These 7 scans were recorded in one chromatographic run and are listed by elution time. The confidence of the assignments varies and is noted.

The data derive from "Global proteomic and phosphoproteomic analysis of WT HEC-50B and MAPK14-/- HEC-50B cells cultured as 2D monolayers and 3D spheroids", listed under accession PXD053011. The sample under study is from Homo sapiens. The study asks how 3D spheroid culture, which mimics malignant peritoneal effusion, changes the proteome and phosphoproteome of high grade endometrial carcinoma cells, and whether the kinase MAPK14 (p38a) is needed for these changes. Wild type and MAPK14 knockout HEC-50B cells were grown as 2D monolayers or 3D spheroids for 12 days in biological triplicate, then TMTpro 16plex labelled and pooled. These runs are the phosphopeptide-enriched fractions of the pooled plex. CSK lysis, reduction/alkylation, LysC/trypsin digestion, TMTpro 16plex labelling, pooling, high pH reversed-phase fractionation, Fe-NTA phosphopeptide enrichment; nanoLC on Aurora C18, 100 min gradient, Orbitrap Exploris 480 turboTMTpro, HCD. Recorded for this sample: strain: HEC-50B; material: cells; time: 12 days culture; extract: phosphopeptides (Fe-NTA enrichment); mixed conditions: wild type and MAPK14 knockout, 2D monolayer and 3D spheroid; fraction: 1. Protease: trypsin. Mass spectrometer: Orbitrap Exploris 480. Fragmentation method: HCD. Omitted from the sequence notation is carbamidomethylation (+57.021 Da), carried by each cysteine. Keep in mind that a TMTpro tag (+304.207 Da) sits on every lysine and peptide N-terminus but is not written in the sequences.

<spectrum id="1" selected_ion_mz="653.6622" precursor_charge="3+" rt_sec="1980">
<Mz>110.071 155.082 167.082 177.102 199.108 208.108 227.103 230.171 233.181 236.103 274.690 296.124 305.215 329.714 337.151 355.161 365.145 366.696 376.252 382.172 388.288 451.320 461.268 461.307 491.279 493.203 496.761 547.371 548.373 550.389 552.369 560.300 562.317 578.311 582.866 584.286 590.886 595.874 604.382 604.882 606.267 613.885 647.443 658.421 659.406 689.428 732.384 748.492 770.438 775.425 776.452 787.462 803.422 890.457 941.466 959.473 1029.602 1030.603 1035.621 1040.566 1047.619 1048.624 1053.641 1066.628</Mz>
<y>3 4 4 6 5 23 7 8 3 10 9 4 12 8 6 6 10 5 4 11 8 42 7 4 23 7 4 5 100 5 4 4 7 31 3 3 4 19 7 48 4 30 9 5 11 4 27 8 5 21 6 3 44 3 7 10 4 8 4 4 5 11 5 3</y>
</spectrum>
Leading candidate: ADSPGASS(ph)PEQPK
Confidence: almost certain
Cleavage: one end was not made by the enzyme
Annotated peaks: {"int(PG)": 155.082, "int(PE-CO)": 199.108, "int(PE)": 227.103, "y_2++": 274.690, "intact tag": 305.215, "int(PEQ-H2O)": 337.151, "int(PEQ)": 355.161, "b_1": 376.252, "y_1": 451.320, "b_2": 491.279, "y_2": 548.373, "b_3-H2O": 560.300, "b_3": 578.311, "y_3-H2O": 658.421, "y_3-NH3": 659.406, "b_5": 732.384, "a_6": 775.425, "y_4-H2O": 787.462, "b_6": 803.422, "b_7": 890.457, "b_8-H3PO4": 959.473}

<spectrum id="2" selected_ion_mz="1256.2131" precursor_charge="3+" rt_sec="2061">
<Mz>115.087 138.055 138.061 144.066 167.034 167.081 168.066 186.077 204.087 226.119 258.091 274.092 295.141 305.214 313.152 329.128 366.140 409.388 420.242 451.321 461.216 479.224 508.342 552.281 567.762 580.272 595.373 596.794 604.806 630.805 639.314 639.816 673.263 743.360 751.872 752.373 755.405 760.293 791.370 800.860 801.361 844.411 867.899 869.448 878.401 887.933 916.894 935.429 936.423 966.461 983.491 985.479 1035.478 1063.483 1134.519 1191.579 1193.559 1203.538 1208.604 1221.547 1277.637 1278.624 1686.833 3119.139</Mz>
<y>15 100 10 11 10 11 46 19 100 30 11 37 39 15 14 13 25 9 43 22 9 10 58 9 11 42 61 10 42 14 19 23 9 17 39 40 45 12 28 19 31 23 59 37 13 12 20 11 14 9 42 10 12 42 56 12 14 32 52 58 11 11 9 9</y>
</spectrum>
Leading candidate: DCPNSGQASPCASEQSPSPQS(ph)PQNNCSGK isolated at M+2
Confidence: highly likely
Annotated peaks: {"int(PQ)": 226.119, "int(CP)": 258.091, "int(QSP-H2O)": 295.141, "intact tag": 305.214, "int(QSP)": 313.152, "int(PCA)": 329.128, "b_1": 420.242, "y_1": 451.321, "y_2": 508.342, "a_2": 552.281, "b_2": 580.272, "y_3": 595.373, "y_8++": 604.806, "y_9-H3PO4++": 639.314, "y_9-H3PO4++ isotope": 639.816, "int(PCASEQ)": 673.263, "y_11-H3PO4++": 751.872, "y_11-H3PO4++ isotope": 752.373, "y_4": 755.405, "b_4": 791.370, "y_11++": 800.860, "y_11++ isotope": 801.361, "y_5": 869.448, "b_5": 878.401, "b_6": 935.429, "y_14++": 936.423, "y_6-NH3": 966.461, "y_6": 983.491, "b_7": 1063.483, "b_8": 1134.519, "y_8-NH3": 1191.579, "a_9": 1193.559, "b_9-H2O": 1203.538, "y_8": 1208.604, "b_9": 1221.547, "y_13-H3PO4": 1686.833}

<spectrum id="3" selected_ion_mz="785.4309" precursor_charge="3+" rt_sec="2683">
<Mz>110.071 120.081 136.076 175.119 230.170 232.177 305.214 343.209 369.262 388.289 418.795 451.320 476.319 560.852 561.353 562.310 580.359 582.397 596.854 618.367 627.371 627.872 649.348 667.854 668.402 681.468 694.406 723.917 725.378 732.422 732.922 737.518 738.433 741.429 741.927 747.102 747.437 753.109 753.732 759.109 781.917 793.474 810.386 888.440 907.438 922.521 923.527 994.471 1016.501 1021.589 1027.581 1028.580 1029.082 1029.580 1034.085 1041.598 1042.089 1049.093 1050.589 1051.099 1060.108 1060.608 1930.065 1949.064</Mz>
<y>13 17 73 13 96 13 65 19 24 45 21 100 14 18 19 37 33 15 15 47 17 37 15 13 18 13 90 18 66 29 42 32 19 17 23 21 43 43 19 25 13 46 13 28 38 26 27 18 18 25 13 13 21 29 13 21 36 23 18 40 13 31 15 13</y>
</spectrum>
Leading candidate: KVGGTS(ph)DVEVNEK
Confidence: more likely than not
Other contenders: KVGGT(ph)SDVEVNEK, less likely
Positional isomers that this scan does not fully resolve.
Annotated peaks under the best match: {"intact tag": 305.214, "b_1++": 369.262, "b_2++": 418.795, "y_1": 451.320, "b_6-H3PO4++": 560.852, "b_6-H3PO4++ isotope": 561.353, "y_2": 580.359, "b_7-H3PO4++": 618.367, "y_3": 694.406, "b_9-H3PO4++": 732.422, "b_9-H3PO4++ isotope": 732.922, "b_1": 737.518, "y_4": 793.474, "y_5": 922.521, "y_5 isotope": 923.527, "y_6": 1021.589}

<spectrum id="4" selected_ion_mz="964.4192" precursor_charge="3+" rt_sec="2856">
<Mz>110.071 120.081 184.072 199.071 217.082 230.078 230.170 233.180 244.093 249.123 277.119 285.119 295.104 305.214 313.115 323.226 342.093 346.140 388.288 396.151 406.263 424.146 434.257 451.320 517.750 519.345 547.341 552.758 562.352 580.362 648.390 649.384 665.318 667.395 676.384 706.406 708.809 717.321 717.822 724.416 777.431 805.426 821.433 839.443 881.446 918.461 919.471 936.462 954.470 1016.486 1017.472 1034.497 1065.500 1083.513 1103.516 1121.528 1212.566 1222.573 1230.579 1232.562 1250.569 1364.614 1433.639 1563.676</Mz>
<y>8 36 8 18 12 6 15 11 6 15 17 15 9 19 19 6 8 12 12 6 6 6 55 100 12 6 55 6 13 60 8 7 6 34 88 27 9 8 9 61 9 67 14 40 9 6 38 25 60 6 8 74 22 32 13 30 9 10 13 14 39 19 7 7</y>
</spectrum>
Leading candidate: ELEENDSENS(ph)EFEDDGSEK isolated at M+1
Confidence: almost certain
Annotated peaks: {"imm F": 120.081, "int(SE-H2O)": 199.071, "int(SE)": 217.082, "int(ND)": 230.078, "int(EN)": 244.093, "int(EF-CO)": 249.123, "int(EF)": 277.119, "intact tag": 305.214, "a_1": 406.263, "b_1": 434.257, "y_1": 451.320, "a_2": 519.345, "b_2": 547.341, "y_2-H2O": 562.352, "y_2": 580.362, "a_3": 648.390, "y_3-H2O": 649.384, "y_3": 667.395, "b_3": 676.384, "y_4-H2O": 706.406, "y_4": 724.416, "a_4": 777.431, "b_4": 805.426, "y_5-H2O": 821.433, "y_5": 839.443, "b_5": 919.471, "y_6-H2O": 936.462, "y_6": 954.470, "b_6-H2O": 1016.486, "b_6-NH3": 1017.472, "b_6": 1034.497, "y_7-H2O": 1065.500, "y_7": 1083.513, "b_7-H2O": 1103.516, "b_7": 1121.528, "y_8-H2O": 1212.566, "a_8": 1222.573, "y_8": 1230.579, "b_8-H2O": 1232.562, "b_8": 1250.569, "b_9": 1364.614, "b_10-H3PO4": 1433.639}

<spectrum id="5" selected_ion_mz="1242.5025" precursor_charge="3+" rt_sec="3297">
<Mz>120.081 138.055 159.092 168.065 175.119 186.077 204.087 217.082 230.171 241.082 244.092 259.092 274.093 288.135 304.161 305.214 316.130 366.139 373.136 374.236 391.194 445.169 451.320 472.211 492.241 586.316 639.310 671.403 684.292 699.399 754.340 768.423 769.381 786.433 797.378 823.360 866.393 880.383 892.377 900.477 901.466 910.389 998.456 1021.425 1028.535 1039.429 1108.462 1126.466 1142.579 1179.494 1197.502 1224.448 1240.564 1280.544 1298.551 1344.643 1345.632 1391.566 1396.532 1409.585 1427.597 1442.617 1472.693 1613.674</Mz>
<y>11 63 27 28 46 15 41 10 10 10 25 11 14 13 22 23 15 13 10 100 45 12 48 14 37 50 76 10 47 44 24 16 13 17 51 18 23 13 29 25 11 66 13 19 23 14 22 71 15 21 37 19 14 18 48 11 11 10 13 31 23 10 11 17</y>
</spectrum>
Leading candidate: S(ph)PDLSNQNSDQANEEWETASESS(ph)DFTSER isolated at M+1
Confidence: highly likely
Annotated peaks: {"imm F": 120.081, "imm W": 159.092, "y_1": 175.119, "int(SE)": 217.082, "int(EE-H2O)": 241.082, "int(DQ)": 244.092, "int(EE)": 259.092, "int(EW-CO)": 288.135, "y_2": 304.161, "intact tag": 305.214, "int(EW)": 316.130, "int(NEE)": 373.136, "y_3": 391.194, "int(EEW)": 445.169, "b_1": 472.211, "y_4": 492.241, "b_3-H3PO4": 586.316, "y_5": 639.310, "b_3": 684.292, "b_4-H3PO4": 699.399, "y_6": 754.340, "a_4": 769.381, "b_5-H3PO4": 786.433, "b_4": 797.378, "y_7-H3PO4": 823.360, "b_5-H2O": 866.393, "b_6-H3PO4": 900.477, "y_8-H3PO4": 910.389, "b_6": 998.456, "b_7-H3PO4": 1028.535, "y_9-H3PO4": 1039.429, "y_10-H3PO4": 1126.466, "b_8-H3PO4": 1142.579, "y_11-H3PO4": 1197.502, "y_10": 1224.448, "b_8": 1240.564, "y_12-H3PO4": 1298.551, "b_10-H3PO4": 1344.643, "y_12": 1396.532, "y_13-H3PO4": 1427.597, "b_10": 1442.617, "b_11-H3PO4": 1472.693, "y_14-H3PO4": 1613.674}

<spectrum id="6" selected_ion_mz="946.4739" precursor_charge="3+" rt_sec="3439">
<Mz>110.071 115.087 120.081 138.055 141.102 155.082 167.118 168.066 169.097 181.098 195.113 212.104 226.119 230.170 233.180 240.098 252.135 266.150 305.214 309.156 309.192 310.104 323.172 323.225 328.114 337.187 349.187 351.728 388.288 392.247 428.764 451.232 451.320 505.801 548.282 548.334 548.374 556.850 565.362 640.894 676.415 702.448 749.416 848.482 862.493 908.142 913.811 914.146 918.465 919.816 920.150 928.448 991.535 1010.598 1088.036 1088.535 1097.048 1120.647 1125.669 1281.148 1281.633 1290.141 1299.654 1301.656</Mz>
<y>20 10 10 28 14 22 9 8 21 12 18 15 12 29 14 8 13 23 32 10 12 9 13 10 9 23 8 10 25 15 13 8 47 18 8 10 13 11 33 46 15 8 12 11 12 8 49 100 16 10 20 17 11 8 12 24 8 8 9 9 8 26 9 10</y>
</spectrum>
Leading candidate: SGVGSGLEAQESWERLS(ph)DGGK
Confidence: about even
Other contenders: SGVGSGLEAQES(ph)WERLSDGGK, less likely
Positional isomers that this scan does not fully resolve.
Annotated peaks under the best match: {"intact tag": 305.214, "b_1": 392.247, "y_1": 451.320, "b_3": 548.334, "y_3": 565.362, "b_6": 749.416, "b_7": 862.493, "prec-H3PO4+++": 913.811, "prec-H3PO4+++ isotope": 914.146, "b_8": 991.535, "b_18-H3PO4++": 1088.036, "b_18-H3PO4++ isotope": 1088.535, "b_11-H2O": 1301.656}

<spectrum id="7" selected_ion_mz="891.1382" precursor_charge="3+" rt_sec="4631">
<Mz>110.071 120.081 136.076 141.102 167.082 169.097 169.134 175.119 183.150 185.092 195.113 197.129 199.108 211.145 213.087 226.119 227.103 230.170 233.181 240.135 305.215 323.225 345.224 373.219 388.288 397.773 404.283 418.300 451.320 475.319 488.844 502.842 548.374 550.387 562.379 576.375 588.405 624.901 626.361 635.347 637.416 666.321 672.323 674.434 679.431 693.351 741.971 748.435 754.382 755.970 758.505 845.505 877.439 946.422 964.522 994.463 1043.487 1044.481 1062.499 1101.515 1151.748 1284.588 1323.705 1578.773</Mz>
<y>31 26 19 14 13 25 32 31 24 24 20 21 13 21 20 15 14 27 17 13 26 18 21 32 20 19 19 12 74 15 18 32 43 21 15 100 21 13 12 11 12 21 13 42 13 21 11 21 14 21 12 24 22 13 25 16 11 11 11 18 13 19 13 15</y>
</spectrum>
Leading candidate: GKPIFPVYPLVGS(ph)SS(ph)PTR isolated at M+1
Confidence: about even
Other contenders: GKPIFPVYPLVGSS(ph)S(ph)PTR isolated at M+1, less likely; GKPIFPVYPLVGS(ph)S(ph)SPTR isolated at M+1, less likely
Positional isomers that this scan does not fully resolve.
Annotated peaks under the best match: {"imm F": 120.081, "imm Y": 136.076, "y_1": 175.119, "intact tag": 305.215, "y_3": 373.219, "b_2++": 397.773, "b_4++": 502.842, "b_5++": 576.375, "b_6++": 624.901, "b_7++": 674.434, "b_8++": 755.970, "y_10-H3PO4": 1062.499, "b_5": 1151.748}